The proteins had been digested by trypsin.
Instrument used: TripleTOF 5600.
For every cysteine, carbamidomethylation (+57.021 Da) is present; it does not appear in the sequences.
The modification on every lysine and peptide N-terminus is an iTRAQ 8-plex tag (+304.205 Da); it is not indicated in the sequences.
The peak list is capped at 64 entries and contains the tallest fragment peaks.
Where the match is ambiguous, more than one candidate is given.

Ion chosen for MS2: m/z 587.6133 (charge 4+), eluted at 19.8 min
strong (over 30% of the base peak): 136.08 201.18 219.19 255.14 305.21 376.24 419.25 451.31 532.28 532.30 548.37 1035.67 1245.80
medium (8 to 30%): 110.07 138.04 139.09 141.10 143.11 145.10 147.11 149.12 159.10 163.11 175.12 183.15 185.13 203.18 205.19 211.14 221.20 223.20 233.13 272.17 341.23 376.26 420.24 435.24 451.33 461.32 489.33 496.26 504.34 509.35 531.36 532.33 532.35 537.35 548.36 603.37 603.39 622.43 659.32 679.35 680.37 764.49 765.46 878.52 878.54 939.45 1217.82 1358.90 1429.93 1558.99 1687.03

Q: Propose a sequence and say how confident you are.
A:
  NIAKPIIAEQIPK: 99%

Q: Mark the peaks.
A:
y1: 451.31
y2: 548.37
b1: 419.25
b2: 532.35
b3: 603.37
b4: 1035.67
b6: 1245.80
b7: 1358.90
b8: 1429.93
b9: 1558.99
b10: 1687.03
a2: 504.34
intact tag: 305.21

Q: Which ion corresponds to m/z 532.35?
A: That peak, m/z 532.35, is b2: the first 2 residues (NI), charge 1+.

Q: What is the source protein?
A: Synaptotagmin (Ahy_A03g016421, A0A445E374), residues 95 to 107.

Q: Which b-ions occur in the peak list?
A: b1, b2, b3, b4, b6, b7, b8, b9 and b10.